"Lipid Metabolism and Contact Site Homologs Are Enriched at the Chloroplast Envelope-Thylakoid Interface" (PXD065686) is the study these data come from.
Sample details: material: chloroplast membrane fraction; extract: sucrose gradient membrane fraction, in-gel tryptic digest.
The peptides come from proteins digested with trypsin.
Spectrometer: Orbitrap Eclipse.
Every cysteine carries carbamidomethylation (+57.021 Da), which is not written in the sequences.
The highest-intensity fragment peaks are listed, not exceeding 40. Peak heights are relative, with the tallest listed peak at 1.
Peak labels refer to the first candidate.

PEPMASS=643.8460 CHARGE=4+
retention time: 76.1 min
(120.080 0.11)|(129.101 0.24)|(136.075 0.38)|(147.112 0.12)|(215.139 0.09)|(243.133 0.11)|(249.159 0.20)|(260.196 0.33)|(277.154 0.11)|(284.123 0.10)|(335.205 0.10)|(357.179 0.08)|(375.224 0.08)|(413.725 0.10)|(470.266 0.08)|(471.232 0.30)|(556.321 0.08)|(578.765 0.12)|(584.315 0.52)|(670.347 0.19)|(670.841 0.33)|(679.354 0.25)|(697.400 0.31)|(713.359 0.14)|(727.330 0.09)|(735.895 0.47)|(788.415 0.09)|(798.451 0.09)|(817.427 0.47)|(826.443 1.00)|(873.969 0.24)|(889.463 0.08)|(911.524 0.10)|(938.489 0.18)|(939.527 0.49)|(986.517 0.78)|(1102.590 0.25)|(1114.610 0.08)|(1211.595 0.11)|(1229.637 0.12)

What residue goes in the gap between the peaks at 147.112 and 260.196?
Difference 113.084, in line with leucine or isoleucine (L/I) (residue mass 113.084).

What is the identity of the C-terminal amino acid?
Residue: lysine (K).

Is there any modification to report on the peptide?
No, none to report.

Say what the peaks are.
y(1)	147.11
y(2)	260.20
y(3)	375.22
y(7)	788.42
y(8)	889.46
y(9)	986.52
y(10)	1114.61
y(11)	1229.64
y(12)^2	679.35
y(13)^2	735.90
y(14)^2	817.43
y(15)^2	873.97
y(16)^2	938.49
b(4)	471.23
b(5)	584.32
b(6)	697.40
b(7)	826.44
b(7)^2	413.73
b(8)	939.53
b(8)^2	470.27
b(9)	1102.59
y(1)-H2O	129.10
y(12)-H2O^2	670.35
y(12)-NH3^2	670.84
a(5)	556.32
a(7)	798.45
internal EI-CO	215.14
internal EI	243.13
internal LY-CO	249.16
internal LY	277.15
internal LQD	357.18
imm(Y)	136.08

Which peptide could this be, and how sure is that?
1. GRQEILELYLQDKPTAENVDIK (very high, 99%)

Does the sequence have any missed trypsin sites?
1 in total, after R2.

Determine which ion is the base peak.
mz=826.443; ion=b(7); description=the first 7 residues (GRQEILE), charge 1+